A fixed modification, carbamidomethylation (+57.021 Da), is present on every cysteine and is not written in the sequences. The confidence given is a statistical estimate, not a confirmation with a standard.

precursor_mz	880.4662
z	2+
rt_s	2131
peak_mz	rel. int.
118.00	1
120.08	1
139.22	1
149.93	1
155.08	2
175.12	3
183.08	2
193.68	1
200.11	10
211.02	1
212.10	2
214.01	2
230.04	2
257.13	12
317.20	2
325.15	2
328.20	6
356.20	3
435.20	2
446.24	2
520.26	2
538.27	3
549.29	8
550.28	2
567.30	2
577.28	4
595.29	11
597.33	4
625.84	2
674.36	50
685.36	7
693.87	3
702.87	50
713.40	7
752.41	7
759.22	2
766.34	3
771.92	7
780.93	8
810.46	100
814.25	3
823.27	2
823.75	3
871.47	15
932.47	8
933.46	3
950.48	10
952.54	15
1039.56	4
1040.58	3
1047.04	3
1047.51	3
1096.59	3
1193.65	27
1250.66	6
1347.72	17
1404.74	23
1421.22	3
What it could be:
* AQGVGPGPGSAAPPGLEAAR (high)
PTMs: none | Elemental formula: C75H122N24O25 | Monoisotopic mass: 1758.9013 Da | Backbone bonds with an ion: 14 of 19 | Observed mass: 1758.918 Da
Assigned peaks:
175.12	y1
317.20	y3
446.24	y4
713.40	y7
810.46	y8
952.54	y10
1039.56	y11
1096.59	y12
1193.65	y13
597.33	y13 2+
1250.66	y14
1347.72	y15
674.36	y15 2+
1404.74	y16
702.87	y16 2+
752.41	y17 2+
780.93	y18 2+
200.11	b2
257.13	b3
356.20	b4
567.30	b7
950.48	b12
693.87	y16-H2O 2+
771.92	y18-H2O 2+
183.08	b2-NH3
549.29	b7-H2O
932.47	b12-H2O
933.46	b12-NH3
328.20	a4
871.47	precursor-H2O 2+
155.08	int. GP
212.10	int. GPG

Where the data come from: Sample from Homo sapiens. Fragmented using HCD.